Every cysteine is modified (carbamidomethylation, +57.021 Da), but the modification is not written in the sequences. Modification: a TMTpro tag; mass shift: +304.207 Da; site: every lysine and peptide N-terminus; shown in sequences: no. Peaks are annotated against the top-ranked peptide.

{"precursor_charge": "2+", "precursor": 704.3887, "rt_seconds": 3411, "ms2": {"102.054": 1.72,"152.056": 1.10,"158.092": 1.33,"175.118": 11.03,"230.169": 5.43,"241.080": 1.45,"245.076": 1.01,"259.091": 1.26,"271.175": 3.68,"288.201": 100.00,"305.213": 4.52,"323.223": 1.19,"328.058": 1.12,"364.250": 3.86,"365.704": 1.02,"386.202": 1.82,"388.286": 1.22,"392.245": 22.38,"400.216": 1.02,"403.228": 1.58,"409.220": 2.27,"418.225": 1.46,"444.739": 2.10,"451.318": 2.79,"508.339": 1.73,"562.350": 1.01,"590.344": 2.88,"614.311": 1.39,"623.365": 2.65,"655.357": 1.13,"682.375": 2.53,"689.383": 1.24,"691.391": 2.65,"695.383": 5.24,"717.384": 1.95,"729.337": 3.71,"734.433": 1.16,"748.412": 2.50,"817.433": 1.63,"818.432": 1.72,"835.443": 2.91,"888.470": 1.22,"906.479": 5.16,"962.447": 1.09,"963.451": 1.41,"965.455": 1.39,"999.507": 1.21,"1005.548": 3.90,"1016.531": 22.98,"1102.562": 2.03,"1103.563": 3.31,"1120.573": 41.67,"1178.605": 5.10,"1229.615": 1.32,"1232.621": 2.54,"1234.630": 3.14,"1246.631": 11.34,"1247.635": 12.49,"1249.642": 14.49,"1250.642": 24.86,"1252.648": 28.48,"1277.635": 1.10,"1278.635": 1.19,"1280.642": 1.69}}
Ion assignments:
| m/z | ion |
|---|---|
| 158.092 | y1-NH3 |
| 175.118 | y1 |
| 271.175 | y2-NH3 |
| 288.201 | y2 |
| 305.213 | whole tag |
| 364.250 | a1 |
| 386.202 | y3-NH3 |
| 392.245 | b1 |
| 403.228 | y3 |
| 562.350 | a3 |
| 590.344 | b3 |
| 691.391 | b4 |
| 695.383 | prec-H2O++ |
| 717.384 | y7 |
| 748.412 | b5 |
| 817.433 | b6-H2O |
| 818.432 | y8 |
| 835.443 | b6 |
| 888.470 | b7-H2O |
| 906.479 | b7 |
| 999.507 | y10-NH3 |
| 1005.548 | b8 |
| 1016.531 | y10 |
| 1102.562 | b9-H2O |
| 1120.573 | b9 |
Top hit: SPTTGSAVDIR
Confidence: 99%
Modifications: only the fixed ones; Molecular formula: C53[13C]7H103N15[15N]2O21; Error: -4.4 ppm; Share of listed intensity explained: 62%; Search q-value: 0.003; Order taken from the database: P2-T3

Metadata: Digestion: trypsin. Fragmentation used: HCD.